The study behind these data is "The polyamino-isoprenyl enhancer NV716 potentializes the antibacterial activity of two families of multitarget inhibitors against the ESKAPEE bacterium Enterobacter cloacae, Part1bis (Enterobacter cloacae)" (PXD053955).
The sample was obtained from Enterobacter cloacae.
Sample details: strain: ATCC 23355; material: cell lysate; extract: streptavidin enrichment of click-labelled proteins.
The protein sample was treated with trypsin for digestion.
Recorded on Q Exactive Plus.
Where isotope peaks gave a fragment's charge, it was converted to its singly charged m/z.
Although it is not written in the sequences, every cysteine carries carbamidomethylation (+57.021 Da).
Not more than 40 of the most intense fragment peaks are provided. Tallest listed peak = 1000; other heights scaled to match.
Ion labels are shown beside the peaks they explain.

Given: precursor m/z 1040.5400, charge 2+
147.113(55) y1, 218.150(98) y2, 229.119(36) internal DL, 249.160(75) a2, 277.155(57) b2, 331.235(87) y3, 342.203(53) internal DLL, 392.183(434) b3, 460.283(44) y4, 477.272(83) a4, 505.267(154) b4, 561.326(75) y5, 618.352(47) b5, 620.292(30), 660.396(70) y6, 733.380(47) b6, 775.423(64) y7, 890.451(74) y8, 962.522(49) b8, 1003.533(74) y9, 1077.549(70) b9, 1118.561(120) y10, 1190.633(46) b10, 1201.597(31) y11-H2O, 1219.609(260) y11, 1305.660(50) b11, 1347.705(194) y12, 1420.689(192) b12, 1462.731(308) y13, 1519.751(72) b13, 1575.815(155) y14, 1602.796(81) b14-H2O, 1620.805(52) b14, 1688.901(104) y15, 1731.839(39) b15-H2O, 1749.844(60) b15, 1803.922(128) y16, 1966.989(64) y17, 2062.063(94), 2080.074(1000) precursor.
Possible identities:
1. IYDLLDKTDIDDVTELAK - firm, 99%
Error: +1.5 ppm
Explained intensity: 97%
Cleavages seen: 17 of 17
Observed mass: 2079.065 Da